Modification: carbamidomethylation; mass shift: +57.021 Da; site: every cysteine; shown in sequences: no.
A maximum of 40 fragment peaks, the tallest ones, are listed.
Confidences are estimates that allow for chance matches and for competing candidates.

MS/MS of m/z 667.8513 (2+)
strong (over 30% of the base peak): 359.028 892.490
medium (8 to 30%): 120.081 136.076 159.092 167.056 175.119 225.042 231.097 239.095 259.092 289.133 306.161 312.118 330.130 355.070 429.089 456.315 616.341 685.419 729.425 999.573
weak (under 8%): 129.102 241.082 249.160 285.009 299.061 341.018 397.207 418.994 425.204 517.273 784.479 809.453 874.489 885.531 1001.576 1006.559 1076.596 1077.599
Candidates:
1) EEAIYIVNIDR: high, 99%
Molecular formula: C59H95N15O20 | Precursor error: +0.2 ppm | Bond coverage: 7 of 10 | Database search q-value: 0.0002 | Organism: Drosophila melanogaster | Residues whose order the peaks leave open: N8-D10
Annotated peaks:
ion	m/z
imm Y	136.08
y1	175.12
a2	231.10
b2-18	241.08
b2	259.09
b3-18	312.12
b3	330.13
b4-18	425.20
y4	517.27
y5	616.34
y6	729.43
y7	892.49

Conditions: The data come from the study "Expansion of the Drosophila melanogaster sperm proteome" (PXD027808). The sample derives from Drosophila melanogaster. Experimental condition: strain: w1118; material: sperm from seminal vesicles; time: 7 days old; medium: cornmeal medium. Cleaved with trypsin. The peptides were measured on Q Exactive.